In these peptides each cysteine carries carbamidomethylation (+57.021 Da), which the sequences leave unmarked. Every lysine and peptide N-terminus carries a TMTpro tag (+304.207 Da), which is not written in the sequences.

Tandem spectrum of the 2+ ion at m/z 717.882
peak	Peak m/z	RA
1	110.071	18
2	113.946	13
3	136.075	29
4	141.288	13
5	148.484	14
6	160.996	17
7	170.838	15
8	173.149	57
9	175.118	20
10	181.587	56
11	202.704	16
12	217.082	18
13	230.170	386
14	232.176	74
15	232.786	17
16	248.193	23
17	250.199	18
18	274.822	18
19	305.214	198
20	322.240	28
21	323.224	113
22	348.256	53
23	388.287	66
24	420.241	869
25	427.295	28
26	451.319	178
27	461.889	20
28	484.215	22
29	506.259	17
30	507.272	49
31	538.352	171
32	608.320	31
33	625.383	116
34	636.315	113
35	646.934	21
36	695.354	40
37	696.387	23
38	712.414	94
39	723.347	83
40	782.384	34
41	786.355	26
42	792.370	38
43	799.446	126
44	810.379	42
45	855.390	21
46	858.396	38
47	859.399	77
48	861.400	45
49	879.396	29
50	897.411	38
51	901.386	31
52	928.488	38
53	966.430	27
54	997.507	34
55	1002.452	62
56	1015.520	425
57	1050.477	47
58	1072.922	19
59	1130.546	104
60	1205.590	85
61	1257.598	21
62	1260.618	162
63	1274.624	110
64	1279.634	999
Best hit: N[Deamidated]SESSSSK
Assignment confidence: 0.99
Could also be: none in contention
Elemental formula: C46[13C]14H101N11[15N]4O24 | Monoisotopic mass: 1433.7495 Da | Bond coverage: 7 of 7 | Organism: Mus musculus | Measured neutral mass: 1433.749 Da
Fragment matches:
451.319 y1 +K
538.352 y2 +S
625.383 y3 +S
712.414 y4 +S
799.446 y5 +S
928.488 y6 +E
1015.520 y7 +S
420.241 b1 +N[Deamidated]
507.272 b2 +S
636.315 b3 +E
723.347 b4 +S
810.379 b5 +S
897.411 b6 +S
997.507 y7-H2O
792.370 b5-H2O
879.396 b6-H2O
966.430 b7-H2O
608.320 a3
695.354 a4
782.384 a5
217.082 int(SE)
305.214 tag ion

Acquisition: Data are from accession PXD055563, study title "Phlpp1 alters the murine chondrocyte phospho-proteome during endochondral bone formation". In terms of species, the sample is from Mus musculus. Sample conditions: material: chondrocytes; extract: total protein (unenriched); fraction: 05. The protease used was trypsin. The mass spectrometer used for acquisition was Orbitrap Fusion Lumos.